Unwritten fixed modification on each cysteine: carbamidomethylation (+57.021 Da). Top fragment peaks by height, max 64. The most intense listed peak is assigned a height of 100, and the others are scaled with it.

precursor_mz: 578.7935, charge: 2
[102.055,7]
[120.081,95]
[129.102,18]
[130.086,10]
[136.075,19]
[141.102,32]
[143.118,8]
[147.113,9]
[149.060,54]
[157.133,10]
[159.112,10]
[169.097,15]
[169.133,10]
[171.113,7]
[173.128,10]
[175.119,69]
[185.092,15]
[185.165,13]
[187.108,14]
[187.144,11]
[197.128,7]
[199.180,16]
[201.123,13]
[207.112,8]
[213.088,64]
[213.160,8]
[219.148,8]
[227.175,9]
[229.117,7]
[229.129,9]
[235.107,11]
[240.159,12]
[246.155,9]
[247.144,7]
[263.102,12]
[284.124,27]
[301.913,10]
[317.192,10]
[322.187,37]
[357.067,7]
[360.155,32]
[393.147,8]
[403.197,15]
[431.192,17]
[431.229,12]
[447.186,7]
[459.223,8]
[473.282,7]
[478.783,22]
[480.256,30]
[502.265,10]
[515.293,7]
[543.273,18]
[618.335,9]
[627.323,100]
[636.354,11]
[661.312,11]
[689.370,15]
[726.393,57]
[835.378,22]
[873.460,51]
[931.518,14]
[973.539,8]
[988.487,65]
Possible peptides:
1. APDFVFYAAR, 99%
Modified residues: none
Formula: C56H77N13O14
Calculated mass: 1155.5713 Da
Matched intensity: 63%
Bond coverage: 9 of 9
Organism: Stylophora pistillata
Order not shown by the fragments: none
Peaks accounted for:
[102.055,7] (n/a)
[120.081,95] (imm(F))
[129.102,18] (n/a)
[130.086,10] (n/a)
[136.075,19] (imm(Y))
[141.102,32] (a2)
[143.118,8] (n/a)
[147.113,9] (n/a)
[149.060,54] (n/a)
[157.133,10] (n/a)
[159.112,10] (n/a)
[169.097,15] (b2)
[169.133,10] (n/a)
[171.113,7] (n/a)
[173.128,10] (n/a)
[175.119,69] (y1)
[185.092,15] (int PD-28)
[185.165,13] (n/a)
[187.108,14] (n/a)
[187.144,11] (n/a)
[197.128,7] (n/a)
[199.180,16] (n/a)
[201.123,13] (n/a)
[207.112,8] (int YA-28)
[213.088,64] (int PD)
[213.160,8] (n/a)
[219.148,8] (int FV-28)
[227.175,9] (n/a)
[229.117,7] (n/a)
[229.129,9] (y2-17)
[235.107,11] (int YA)
[240.159,12] (n/a)
[246.155,9] (y2)
[247.144,7] (int FV)
[263.102,12] (int DF)
[284.124,27] (b3)
[301.913,10] (n/a)
[317.192,10] (y3)
[322.187,37] (n/a)
[357.067,7] (n/a)
[360.155,32] (int PDF)
[393.147,8] (n/a)
[403.197,15] (a4)
[431.192,17] (b4)
[431.229,12] (n/a)
[447.186,7] (n/a)
[459.223,8] (int PDFV)
[473.282,7] (n/a)
[478.783,22] (n/a)
[480.256,30] (y4)
[502.265,10] (n/a)
[515.293,7] (n/a)
[543.273,18] (y9^2)
[618.335,9] (n/a)
[627.323,100] (y5)
[636.354,11] (n/a)
[661.312,11] (n/a)
[689.370,15] (n/a)
[726.393,57] (y6)
[835.378,22] (n/a)
[873.460,51] (y7)
[931.518,14] (n/a)
[973.539,8] (n/a)
[988.487,65] (y8)

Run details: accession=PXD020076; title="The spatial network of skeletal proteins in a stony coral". Material from Stylophora pistillata was analysed. Bleached skeletal powder cross-linked with BS3 (5 or 10 mM), decalcified in 0.5 M EDTA into soluble and insoluble fractions, SDS-PAGE stacked, in-gel trypsin digestion; C18 reversed-phase LC-MS/MS on Q Exactive HF, cross-link search. Experimental condition: material: skeleton (cleaned skeletal powder); treatment: BS3 cross-linking; extract: EDTA-insoluble skeletal organic matrix. Proteolysis: trypsin. Spectrometer: Q Exactive HF.